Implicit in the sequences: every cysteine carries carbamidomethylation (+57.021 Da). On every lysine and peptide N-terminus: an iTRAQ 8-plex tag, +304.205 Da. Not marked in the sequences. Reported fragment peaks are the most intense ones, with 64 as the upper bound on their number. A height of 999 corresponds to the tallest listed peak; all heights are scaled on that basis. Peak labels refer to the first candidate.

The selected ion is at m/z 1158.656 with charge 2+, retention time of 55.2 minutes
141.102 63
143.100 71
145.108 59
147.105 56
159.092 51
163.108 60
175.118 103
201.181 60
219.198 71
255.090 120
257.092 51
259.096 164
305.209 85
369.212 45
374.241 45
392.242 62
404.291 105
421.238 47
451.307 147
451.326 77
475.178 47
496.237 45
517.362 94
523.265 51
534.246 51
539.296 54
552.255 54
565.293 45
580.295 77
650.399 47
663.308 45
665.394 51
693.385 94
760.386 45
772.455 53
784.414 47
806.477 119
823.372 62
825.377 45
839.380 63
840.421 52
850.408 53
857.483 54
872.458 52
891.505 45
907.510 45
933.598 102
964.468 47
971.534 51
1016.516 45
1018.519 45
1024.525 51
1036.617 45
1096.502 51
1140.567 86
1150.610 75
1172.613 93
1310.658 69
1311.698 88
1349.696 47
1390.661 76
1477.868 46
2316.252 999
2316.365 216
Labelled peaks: y1 = 175.12 | y10 = 1140.57 | y12 = 1310.66 | b1 = 392.24 | b4 = 693.39 | b5 = 806.48 | b6 = 907.51 | b12 = 1477.87 | a4 = 665.39 | parent = 2316.25 | tag ion = 305.21
Peptide: SMGILTVGIVTTPFSFEGR 90%
Modifications: only the fixed ones
Formula: C98[13C]7H170N25[15N]O30S
Calculated monoisotopic mass: 2315.2502 Da
Explained intensity: 33%
Cleavages seen: 8 of 18
Stretches of unproven order: M2-I4, G8-I9, V10-T12, P13-G18

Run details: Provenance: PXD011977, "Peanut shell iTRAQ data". Organism of origin: Arachis hypogaea. The sample was digested using trypsin. The instrument in this experiment was TripleTOF 5600.